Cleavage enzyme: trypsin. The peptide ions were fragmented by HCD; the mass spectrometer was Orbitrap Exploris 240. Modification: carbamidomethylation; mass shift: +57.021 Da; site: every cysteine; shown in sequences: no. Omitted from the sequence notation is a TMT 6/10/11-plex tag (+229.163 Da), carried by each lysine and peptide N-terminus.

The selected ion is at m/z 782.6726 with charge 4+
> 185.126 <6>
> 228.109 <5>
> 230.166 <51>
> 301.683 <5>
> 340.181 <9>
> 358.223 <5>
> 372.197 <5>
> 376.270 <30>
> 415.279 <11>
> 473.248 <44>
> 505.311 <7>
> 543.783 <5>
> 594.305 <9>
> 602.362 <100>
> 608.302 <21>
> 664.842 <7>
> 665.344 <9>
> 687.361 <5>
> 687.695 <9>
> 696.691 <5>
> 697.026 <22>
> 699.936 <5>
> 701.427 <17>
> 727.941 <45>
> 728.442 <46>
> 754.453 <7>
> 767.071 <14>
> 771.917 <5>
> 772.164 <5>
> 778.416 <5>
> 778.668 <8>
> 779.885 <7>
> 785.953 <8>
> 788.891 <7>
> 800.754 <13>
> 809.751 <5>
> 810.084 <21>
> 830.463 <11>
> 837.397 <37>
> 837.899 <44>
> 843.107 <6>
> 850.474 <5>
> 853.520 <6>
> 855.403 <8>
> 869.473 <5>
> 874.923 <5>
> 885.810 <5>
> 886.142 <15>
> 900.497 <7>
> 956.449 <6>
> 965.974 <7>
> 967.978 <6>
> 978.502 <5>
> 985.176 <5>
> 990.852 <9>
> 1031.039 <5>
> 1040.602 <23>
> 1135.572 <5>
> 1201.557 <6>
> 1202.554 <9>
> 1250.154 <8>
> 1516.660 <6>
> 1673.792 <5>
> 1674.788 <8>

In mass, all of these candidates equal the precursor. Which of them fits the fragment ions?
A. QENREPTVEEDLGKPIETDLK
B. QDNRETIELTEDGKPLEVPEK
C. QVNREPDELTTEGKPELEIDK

B
Tally of matched b and y ions: 3 for A, 20 for B and 2 for C.

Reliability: very strong, 99%
Matched peaks: 230.166 whole tag, 301.683 y3++, 340.181 int(PLE), 358.223 b1+, 372.197 b4++, 376.270 y1+, 415.279 int(GK), 473.248 b2+, 505.311 y2+, 543.783 b7++, 602.362 y3+, 608.302 b8++, 664.842 b9++, 665.344 int(PLEVPE), 696.691 b14+++, 701.427 y4+, 727.941 y9++, 728.442 y9++ iso1, 778.416 precursor-NH3++++, 778.668 precursor-NH3++++ iso1, 779.885 b11++, 809.751 b17+++, 830.463 y5+, 837.397 b12++, 837.899 b12++ iso1, 855.403 b5-NH3+, 885.810 y19+++, 886.142 y19+++ iso1, 900.497 y12++, 956.449 b6-NH3+, 1040.602 y7+, 1673.792 b12+, 1674.788 b12+ iso1